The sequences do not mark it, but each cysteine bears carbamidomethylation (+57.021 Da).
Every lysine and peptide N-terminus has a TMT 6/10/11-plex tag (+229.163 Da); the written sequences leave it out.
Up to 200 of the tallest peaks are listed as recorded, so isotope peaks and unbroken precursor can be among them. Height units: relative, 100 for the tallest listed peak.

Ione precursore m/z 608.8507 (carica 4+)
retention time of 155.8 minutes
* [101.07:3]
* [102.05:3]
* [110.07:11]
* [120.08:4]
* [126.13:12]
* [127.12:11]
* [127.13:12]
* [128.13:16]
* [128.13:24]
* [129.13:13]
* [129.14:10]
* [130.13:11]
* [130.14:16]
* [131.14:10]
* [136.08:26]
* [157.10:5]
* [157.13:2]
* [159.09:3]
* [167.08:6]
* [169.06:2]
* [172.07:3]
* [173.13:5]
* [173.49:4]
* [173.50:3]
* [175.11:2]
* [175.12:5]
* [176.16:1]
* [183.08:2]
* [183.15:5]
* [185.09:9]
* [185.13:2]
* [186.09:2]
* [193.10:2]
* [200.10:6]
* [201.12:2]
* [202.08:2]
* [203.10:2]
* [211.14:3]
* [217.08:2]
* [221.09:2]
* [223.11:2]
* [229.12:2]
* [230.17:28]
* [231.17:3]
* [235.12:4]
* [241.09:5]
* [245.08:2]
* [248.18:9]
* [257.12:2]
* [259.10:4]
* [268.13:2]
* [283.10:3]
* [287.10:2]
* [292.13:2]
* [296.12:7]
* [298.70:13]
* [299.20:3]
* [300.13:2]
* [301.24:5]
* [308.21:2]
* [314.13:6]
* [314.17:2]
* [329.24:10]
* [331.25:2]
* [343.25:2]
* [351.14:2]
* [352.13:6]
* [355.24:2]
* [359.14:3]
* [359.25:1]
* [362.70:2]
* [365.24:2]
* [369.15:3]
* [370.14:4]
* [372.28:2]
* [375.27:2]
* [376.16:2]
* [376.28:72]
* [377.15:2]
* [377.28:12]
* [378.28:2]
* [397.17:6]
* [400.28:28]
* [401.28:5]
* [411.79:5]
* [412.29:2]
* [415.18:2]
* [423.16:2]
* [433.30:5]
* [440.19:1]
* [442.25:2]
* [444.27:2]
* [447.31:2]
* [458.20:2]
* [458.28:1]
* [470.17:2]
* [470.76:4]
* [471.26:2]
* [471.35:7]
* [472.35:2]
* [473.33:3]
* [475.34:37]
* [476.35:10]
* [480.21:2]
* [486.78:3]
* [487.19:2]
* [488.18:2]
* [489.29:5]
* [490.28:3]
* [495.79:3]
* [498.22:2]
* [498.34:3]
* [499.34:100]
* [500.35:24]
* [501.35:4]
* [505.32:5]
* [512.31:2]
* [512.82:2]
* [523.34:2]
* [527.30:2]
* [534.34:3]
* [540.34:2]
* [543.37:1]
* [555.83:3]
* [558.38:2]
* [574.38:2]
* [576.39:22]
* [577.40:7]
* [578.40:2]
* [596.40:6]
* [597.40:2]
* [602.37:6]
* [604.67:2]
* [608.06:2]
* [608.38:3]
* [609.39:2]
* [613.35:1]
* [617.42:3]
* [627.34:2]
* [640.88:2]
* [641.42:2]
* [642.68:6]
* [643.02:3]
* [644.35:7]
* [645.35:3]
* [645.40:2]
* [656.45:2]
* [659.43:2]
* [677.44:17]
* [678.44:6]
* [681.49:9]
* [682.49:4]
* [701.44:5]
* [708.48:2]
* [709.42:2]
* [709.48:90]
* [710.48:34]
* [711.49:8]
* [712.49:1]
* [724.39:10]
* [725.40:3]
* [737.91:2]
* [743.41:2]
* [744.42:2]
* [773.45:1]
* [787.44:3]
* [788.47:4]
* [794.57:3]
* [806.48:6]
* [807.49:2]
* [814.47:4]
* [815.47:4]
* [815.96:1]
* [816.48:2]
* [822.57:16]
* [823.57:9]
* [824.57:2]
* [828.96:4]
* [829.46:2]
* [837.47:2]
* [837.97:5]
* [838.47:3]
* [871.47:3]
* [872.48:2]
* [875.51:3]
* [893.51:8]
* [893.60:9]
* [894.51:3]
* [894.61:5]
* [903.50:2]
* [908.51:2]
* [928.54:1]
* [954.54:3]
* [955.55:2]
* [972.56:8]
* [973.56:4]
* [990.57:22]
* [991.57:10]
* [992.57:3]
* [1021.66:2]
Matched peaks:
m/z 376.28: y1 +K
m/z 475.34: y2 +V
m/z 576.39: y3 +T
m/z 677.44: y4 +T
m/z 806.48: y5 +E
m/z 893.51: y6 +S
m/z 990.57: y7 +P
m/z 495.79: y7++
m/z 329.24: b1 +V
m/z 400.28: b2 +A
m/z 499.34: b3 +V
m/z 596.40: b4 +P
m/z 709.48: b5 +L
m/z 822.57: b6 +I
m/z 893.60: b7 +A
m/z 1021.66: b8 +Q
m/z 359.25: y1-NH3
m/z 558.38: y3-H2O
m/z 659.43: y4-H2O
m/z 788.47: y5-H2O
m/z 875.51: y6-H2O
m/z 972.56: y7-H2O
m/z 486.78: y7-H2O++
m/z 301.24: a1
m/z 372.28: a2
m/z 471.35: a3
m/z 681.49: a5
m/z 794.57: a6
m/z 157.10: internal-PS-CO
m/z 157.13: internal-IA-CO
m/z 167.08: internal-PS-H2O
m/z 172.07: internal-GN
m/z 173.13: internal-TV-CO
m/z 175.11: internal-TT-CO
m/z 183.15: internal-PL-CO
m/z 185.09: internal-PS
m/z 185.13: internal-IA
m/z 186.09: internal-QG
m/z 200.10: internal-AQ
m/z 201.12: internal-TV
m/z 202.08: internal-NS
m/z 203.10: internal-TT
m/z 211.14: internal-PL
m/z 217.08: internal-SE
m/z 241.09: internal-GNS-H2O
m/z 257.12: internal-AQG
m/z 259.10: internal-GNS
m/z 296.12: internal-PSE-H2O
m/z 300.13: internal-QGN
m/z 314.13: internal-PSE
m/z 415.18: internal-PSET
m/z 101.07: immonium Q
m/z 102.05: immonium E
m/z 136.08: immonium Y
m/z 230.17: whole tag
m/z 126.13: tag reporter
m/z 127.12: tag reporter
m/z 127.13: tag reporter
m/z 128.13: tag reporter
m/z 128.13: tag reporter
m/z 129.13: tag reporter
m/z 129.14: tag reporter
m/z 130.13: tag reporter
m/z 130.14: tag reporter
m/z 131.14: tag reporter
m/z 231.17: whole tag isotope
m/z 377.28: y1 isotope
m/z 378.28: y1 2nd isotope
m/z 401.28: b2 isotope
m/z 472.35: a3 isotope
m/z 476.35: y2 isotope
m/z 500.35: b3 isotope
m/z 501.35: b3 2nd isotope
m/z 577.40: y3 isotope
m/z 578.40: y3 2nd isotope
m/z 597.40: b4 isotope
m/z 678.44: y4 isotope
m/z 682.49: a5 isotope
m/z 710.48: b5 isotope
m/z 711.49: b5 2nd isotope
m/z 712.49: b5 3rd isotope
m/z 807.49: y5 isotope
m/z 823.57: b6 isotope
m/z 824.57: b6 2nd isotope
m/z 894.51: y6 isotope
m/z 894.61: b7 isotope
m/z 973.56: y7-H2O isotope
m/z 991.57: y7 isotope
m/z 992.57: y7 2nd isotope
Peptide: VAVPLIAQGNSYPSETTVK
Est. probability: 0.99
Error: +0.4 ppm | Intensity explained: 75% | Bonds covered: 15 of 18 | Neutral mass: 2431.374 Da | Residues whose order the peaks leave open: G9-Y12

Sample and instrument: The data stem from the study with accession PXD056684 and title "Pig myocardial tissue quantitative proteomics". The sample analysed here came from Sus scrofa domesticus. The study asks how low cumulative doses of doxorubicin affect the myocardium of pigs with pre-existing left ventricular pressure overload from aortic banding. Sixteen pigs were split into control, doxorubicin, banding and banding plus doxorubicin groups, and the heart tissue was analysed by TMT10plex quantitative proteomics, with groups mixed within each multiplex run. Protein digestion was performed with trypsin. Acquired on Orbitrap Fusion with HCD.